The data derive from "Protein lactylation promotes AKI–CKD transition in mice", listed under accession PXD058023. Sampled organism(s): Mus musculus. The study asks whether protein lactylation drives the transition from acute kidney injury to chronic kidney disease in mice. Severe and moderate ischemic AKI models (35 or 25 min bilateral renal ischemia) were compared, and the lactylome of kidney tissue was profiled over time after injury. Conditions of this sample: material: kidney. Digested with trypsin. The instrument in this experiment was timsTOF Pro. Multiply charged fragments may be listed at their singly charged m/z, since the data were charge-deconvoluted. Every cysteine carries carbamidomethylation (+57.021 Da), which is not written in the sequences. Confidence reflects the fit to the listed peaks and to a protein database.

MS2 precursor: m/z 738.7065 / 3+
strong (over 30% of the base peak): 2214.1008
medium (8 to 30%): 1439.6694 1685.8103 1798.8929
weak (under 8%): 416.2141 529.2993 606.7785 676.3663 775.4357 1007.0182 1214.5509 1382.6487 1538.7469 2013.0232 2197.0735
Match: SNK(+86.04)IFVGGIPHNCGETELR (prob. 0.40); or anything else (prob. 0.60)
Annotated peaks: b3 416.21 | b4 529.30 | y10^2 606.78 | b5 676.37 | b6 775.44 | y17^2 1007.02 | y12 1382.65 | y13 1439.67 | y14 1538.75 | y15 1685.81 | y16 1798.89 | y17 2013.02 | precursor 2214.10